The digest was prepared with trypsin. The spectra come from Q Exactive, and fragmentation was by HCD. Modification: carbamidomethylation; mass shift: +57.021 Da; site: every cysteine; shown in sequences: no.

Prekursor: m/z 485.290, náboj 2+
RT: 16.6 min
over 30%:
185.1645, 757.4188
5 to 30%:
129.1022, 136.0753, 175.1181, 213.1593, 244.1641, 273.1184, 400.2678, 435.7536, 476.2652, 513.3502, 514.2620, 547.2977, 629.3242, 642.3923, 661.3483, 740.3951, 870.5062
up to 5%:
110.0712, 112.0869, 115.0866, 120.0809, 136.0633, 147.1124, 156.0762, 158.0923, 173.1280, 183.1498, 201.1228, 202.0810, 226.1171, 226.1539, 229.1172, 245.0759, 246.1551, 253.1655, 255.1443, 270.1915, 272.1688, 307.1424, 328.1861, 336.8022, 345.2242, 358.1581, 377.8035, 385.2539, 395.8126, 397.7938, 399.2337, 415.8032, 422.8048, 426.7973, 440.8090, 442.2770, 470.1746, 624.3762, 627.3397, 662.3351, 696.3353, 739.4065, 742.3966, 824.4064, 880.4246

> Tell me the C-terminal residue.
K, lysine.

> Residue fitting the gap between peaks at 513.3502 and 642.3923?
It works out to 129.0421, which fits glutamate (E) (residue mass 129.0426).

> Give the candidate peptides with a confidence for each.
VIDELRPK (prob. 99%)

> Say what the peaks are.
147.1124 = y1 +K, 244.1641 = y2 +P, 400.2678 = y3 +R, 513.3502 = y4 +L, 642.3923 = y5 +E, 757.4188 = y6 +D, 870.5062 = y7 +I, 435.7536 = y7^2, 213.1593 = b2 +VI, 328.1861 = b3 +D, 129.1022 = y1-18, 226.1539 = y2-18, 624.3762 = y5-18, 739.4065 = y6-18, 740.3951 = y6-17, 185.1645 = a2, 201.1228 = ID-28 internal, 229.1172 = ID internal, 245.0759 = DE internal, 270.1915 = LR internal, 358.1581 = IDE internal, 399.2337 = ELR internal, 514.2620 = DELR internal, 112.0869 = imm(R-17)